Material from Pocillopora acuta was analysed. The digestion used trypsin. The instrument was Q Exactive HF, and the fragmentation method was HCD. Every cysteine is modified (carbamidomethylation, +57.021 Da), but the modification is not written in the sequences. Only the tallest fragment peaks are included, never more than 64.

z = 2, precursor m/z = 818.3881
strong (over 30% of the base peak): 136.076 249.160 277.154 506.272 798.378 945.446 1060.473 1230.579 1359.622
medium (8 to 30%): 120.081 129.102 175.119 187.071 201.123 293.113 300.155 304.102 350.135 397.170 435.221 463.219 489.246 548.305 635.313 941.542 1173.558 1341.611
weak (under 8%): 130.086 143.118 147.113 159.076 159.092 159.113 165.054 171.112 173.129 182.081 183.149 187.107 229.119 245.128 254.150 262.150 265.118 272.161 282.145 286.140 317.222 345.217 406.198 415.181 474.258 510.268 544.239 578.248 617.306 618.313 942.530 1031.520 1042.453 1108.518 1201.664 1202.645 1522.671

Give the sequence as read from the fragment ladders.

Precursor m/z = 818.3881, charge = 2+, neutral mass = 1634.762 Da.

y series | from C-terminus | start H2O + H+ (19.018):
y1 175.119: +156.101 = R
y2 262.150: +87.031 = S
y4 506.272: +244.122 = possibly F + P, or L/I + M (order not shown)
y5 635.313: +129.041 = E
y6 798.378: +163.065 = Y
y7 945.446: +147.068 = F
y8 1060.473: +115.027 = D
y9 1173.558: +113.085 = L/I
y10 1230.579: +57.021 = G
y11 1359.622: +129.043 = E
y12 1522.671: +163.049 = Y
From the last y ion up to MH+: 113.10 = L/I

b series, read from the N-terminus, starting from a proton (1.007):
b2 277.154: +276.147 = possibly L/I + Y (order not shown)
b3 406.198: +129.044 = E
b4 463.219: +57.021 = G

That gives LYEGLDFYE<244.122>SR; these steps do not settle the rest. Each L may be isoleucine.

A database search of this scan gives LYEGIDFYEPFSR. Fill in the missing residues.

244.122: PF, 244.121 by calculation
Total: 1634.762 Da calculated, 1634.762 Da from the precursor.

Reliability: almost certain
Peak labels: 120.081 imm F | 136.076 imm Y | 143.118 internal GI-CO | 159.076 internal EG-CO | 171.112 internal GI | 175.119 y1 | 187.071 internal EG | 201.123 internal ID-CO | 229.119 internal ID | 245.128 y2-NH3 | 249.160 a2 | 262.150 y2 | 265.118 internal YE-CO | 277.154 b2 | 282.145 internal EGI-H2O | 286.140 internal GID | 293.113 internal YE | 300.155 internal EGI | 350.135 internal YEG | 406.198 b3 | 415.181 internal EGID | 435.221 a4 | 463.219 b4 | 489.246 y4-NH3 | 506.272 y4 | 617.306 y5-H2O | 635.313 y5 | 798.378 y6 | 945.446 y7 | 1042.453 y8-H2O | 1060.473 y8 | 1173.558 y9 | 1230.579 y10 | 1341.611 y11-H2O | 1359.622 y11 | 1522.671 y12